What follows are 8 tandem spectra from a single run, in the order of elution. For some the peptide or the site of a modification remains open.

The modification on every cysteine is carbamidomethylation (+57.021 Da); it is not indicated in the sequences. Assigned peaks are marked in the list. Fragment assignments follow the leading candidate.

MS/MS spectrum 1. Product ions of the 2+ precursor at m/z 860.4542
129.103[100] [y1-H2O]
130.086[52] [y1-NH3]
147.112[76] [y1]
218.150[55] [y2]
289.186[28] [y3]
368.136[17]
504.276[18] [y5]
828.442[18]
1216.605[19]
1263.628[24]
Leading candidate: LLDRDM(+15.99)TIELSQAAK
Confidence: 0.90
Calculated monoisotopic mass: 1718.8873 Da; Cleavages seen: 4 of 14

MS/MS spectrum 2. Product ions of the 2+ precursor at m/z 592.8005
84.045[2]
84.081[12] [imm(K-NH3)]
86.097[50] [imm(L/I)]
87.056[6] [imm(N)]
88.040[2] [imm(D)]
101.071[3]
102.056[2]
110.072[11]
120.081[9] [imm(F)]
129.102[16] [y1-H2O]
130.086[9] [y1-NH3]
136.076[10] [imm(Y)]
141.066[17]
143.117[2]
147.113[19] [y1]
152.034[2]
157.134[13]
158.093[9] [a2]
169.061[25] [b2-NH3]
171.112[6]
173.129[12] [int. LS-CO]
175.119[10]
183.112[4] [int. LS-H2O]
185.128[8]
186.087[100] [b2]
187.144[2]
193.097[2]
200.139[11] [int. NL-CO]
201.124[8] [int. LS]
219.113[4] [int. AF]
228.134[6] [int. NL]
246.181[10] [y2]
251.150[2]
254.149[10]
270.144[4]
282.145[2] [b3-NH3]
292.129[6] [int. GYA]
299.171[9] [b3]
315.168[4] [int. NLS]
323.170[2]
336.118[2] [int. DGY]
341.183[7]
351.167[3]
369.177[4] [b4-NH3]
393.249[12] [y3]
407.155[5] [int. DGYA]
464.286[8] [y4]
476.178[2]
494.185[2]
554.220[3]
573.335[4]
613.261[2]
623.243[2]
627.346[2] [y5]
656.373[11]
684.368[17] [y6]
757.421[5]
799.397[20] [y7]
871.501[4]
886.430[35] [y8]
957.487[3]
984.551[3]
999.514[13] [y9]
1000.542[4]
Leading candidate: ANLSDGYAFVK
Confidence: 0.99
Calculated monoisotopic mass: 1183.5873 Da; Cleavages seen: 9 of 10

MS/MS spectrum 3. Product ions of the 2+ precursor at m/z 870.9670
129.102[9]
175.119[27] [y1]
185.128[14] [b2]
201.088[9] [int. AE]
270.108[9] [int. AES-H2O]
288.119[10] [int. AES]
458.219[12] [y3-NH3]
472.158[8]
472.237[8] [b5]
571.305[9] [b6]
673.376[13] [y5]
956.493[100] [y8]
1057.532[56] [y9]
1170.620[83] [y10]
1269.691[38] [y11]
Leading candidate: IAESAVLTPADVVHYR
Confidence: 0.90
Calculated monoisotopic mass: 1739.9206 Da; Cleavages seen: 7 of 15

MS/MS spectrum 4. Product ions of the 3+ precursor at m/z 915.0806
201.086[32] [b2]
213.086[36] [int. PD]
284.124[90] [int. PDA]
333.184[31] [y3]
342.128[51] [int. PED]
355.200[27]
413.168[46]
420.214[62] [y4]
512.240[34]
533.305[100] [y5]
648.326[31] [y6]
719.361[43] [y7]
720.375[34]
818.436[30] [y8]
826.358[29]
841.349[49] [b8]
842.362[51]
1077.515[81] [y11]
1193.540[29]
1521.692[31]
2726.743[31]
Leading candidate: EAEPEDAVPDAVAEQDSGDVADLSSAR
Confidence: 0.90
Calculated monoisotopic mass: 2742.2104 Da; Cleavages seen: 9 of 26

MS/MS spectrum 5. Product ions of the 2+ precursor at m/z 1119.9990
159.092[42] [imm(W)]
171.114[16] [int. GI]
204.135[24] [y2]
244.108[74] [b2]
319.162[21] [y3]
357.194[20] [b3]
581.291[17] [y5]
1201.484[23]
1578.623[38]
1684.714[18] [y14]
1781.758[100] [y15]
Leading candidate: WGITPPYTDADYYDYVDGK
Confidence: 0.90
Calculated monoisotopic mass: 2237.9793 Da; Cleavages seen: 7 of 18

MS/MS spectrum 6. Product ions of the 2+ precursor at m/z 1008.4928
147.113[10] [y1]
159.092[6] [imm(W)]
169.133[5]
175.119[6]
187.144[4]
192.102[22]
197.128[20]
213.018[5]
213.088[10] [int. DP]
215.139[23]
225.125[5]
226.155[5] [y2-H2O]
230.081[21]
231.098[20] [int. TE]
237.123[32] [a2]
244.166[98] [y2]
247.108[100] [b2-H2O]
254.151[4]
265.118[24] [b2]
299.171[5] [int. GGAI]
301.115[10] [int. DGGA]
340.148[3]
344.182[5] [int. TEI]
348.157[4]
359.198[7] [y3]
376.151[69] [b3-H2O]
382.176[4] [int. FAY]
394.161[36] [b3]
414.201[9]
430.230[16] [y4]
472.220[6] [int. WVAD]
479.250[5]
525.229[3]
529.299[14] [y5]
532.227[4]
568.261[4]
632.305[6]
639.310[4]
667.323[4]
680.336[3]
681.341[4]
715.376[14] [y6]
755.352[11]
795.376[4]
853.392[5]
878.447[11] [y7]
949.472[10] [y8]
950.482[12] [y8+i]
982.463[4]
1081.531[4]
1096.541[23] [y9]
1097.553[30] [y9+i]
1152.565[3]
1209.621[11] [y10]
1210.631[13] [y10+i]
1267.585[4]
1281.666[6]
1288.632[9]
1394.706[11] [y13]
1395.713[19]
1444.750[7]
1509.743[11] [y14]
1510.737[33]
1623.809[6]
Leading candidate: YTEIDGGAIFAYWVADPK
Confidence: 0.99
Calculated monoisotopic mass: 2014.9676 Da; Cleavages seen: 14 of 17

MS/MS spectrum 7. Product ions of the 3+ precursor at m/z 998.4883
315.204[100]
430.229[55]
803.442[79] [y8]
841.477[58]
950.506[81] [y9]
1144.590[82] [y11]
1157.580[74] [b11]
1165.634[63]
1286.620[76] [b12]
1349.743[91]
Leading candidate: DRGATLSDLLDELGETYGHFASGQVSVR
Confidence: 0.60

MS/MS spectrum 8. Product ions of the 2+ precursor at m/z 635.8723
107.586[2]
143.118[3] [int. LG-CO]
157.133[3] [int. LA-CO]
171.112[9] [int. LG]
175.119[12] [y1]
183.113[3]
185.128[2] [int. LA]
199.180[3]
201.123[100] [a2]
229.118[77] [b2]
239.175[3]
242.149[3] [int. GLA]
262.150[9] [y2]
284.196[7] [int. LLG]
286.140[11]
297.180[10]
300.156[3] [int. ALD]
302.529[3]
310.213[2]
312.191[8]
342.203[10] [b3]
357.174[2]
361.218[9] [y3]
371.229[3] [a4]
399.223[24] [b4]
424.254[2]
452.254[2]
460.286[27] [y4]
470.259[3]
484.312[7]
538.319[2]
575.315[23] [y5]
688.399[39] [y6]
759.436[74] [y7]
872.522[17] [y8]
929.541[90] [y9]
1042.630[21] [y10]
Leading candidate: DLLGLALDVVSR
Confidence: 0.99
Calculated monoisotopic mass: 1269.7293 Da; Cleavages seen: 10 of 11

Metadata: The material is from Microbacterium sp. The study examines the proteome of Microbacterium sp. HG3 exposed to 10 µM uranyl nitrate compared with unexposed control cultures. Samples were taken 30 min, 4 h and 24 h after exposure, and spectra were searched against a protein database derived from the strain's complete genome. Cleaved with trypsin. Measurements were performed with Q Exactive HF as the instrument.